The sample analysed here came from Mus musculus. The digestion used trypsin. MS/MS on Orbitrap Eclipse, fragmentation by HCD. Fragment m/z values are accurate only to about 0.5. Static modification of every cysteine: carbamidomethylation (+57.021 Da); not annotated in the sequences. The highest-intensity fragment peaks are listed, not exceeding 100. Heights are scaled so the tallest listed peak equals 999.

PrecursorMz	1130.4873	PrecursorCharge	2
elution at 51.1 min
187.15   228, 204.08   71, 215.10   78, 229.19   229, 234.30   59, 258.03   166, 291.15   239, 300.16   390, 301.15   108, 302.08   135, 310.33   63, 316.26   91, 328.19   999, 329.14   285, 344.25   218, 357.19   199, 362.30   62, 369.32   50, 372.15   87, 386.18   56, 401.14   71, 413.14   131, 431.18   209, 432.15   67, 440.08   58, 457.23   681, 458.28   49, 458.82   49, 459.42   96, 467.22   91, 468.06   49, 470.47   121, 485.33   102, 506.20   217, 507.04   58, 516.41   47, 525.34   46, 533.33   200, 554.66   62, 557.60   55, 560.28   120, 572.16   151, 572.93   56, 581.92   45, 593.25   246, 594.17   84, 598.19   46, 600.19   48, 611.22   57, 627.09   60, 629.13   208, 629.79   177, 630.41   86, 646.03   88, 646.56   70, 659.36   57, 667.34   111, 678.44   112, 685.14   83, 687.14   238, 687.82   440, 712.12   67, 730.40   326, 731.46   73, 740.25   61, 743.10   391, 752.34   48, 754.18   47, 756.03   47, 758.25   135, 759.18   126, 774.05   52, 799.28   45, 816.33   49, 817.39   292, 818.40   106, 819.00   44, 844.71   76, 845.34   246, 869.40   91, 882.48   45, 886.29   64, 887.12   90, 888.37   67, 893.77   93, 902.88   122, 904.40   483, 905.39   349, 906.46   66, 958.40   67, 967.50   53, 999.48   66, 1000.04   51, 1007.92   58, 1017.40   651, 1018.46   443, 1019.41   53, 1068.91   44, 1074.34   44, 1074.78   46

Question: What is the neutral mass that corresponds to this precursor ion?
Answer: The calculation (m/z − 1.00728) × 2 returns 2258.960 Da.

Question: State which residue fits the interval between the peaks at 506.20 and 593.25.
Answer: gap=87.05; residue=serine (S); residue mass=87.03

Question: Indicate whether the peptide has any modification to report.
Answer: Yes, it bears acetylation on the N-terminus.

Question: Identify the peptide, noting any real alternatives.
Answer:
1. [+42.0106]-ADVEDGEEPCVLSSHSGSAGSK: 99%

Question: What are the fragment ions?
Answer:
m/z 328.19: b3
m/z 457.23: b4
m/z 1017.40: y11
m/z 904.40: y10
m/z 1018.46: y11 isotope
m/z 687.82: y14^2+
m/z 300.16: a3
m/z 905.39: y10 isotope
m/z 730.40: y8
m/z 817.39: y9
m/z 593.25: y7
m/z 291.15: y3
m/z 229.19: b2
m/z 344.25: y4-H2O
m/z 506.20: y6
m/z 431.18: y5-H2O
m/z 629.13: b6
m/z 572.16: b5
m/z 758.25: b7
m/z 818.40: y9 isotope
m/z 869.40: b8-H2O
m/z 887.12: b8
m/z 594.17: y7 isotope
m/z 731.46: y8 isotope
m/z 999.48: y11-H2O
m/z 886.29: y10-H2O
m/z 362.30: y4
m/z 740.25: b7-H2O
m/z 234.30: y2
m/z 507.04: y6 isotope
m/z 611.22: b6-H2O
m/z 458.28: b4 isotope
m/z 799.28: y9-H2O

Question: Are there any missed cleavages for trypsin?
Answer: None.